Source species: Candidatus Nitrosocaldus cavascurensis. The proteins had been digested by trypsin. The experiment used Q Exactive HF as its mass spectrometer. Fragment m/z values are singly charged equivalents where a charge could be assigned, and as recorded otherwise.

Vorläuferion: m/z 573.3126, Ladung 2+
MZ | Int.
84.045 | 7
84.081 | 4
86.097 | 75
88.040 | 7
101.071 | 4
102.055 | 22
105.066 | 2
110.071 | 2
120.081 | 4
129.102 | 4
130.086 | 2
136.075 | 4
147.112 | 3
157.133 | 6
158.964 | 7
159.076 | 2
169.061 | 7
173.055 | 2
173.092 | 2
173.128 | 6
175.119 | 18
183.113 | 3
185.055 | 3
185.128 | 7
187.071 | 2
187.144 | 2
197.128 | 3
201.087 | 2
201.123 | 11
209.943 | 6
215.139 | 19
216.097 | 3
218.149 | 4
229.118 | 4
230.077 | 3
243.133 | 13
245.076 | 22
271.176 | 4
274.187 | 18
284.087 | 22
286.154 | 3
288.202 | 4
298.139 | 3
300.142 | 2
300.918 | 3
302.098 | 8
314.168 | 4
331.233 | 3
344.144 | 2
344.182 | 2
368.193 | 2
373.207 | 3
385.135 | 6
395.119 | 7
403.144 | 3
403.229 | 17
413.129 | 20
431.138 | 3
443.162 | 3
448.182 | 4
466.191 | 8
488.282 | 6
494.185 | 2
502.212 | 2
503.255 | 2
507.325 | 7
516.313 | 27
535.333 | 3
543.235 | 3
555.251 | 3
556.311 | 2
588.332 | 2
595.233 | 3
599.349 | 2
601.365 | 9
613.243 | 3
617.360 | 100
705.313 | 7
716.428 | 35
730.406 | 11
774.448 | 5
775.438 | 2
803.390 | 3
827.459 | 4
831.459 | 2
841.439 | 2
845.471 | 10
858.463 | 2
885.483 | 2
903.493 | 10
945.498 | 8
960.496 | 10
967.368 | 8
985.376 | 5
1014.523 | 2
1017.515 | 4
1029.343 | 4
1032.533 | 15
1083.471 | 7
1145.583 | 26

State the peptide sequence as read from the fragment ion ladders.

Since the precursor at m/z 573.3126 has charge 2+, its neutral mass is 1144.611 Da.

Take water plus a proton (19.018) as the start and read the y series from the C-terminus:
y1 175.119: +156.101 = R
y2 288.202: +113.083 = L/I
y4 488.282: +200.080 = possibly A + E, or C + P (order not shown)
y5 601.365: +113.083 = L/I
y6 730.406: +129.041 = E
y7 858.463: +128.057 = Q
y8 945.498: +87.035 = S
y9 1032.533: +87.035 = S
From the final y ion to the full peptide (MH+): 113.08 = L/I

Partial sequence: LSSQEL[gap 200.080]LR. Read L as L or I.

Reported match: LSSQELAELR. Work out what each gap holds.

- AE: calculated 200.080, observed 200.080
Whole peptide: calculated 1144.609 Da, measured 1144.611.

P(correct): 99%
Peak identities: 84.045: immonium E-H2O; 86.097: immonium L/I; 101.071: immonium Q; 102.055: immonium E; 173.128: a2; 175.119: y1; 183.113: b2-H2O; 201.123: b2; 271.176: y2-NH3; 288.202: y2; 314.168: int ELA; 488.282: y4; 601.365: y5; 730.406: y6; 841.439: y7-NH3; 858.463: y7; 945.498: y8; 1014.523: y9-H2O; 1032.533: y9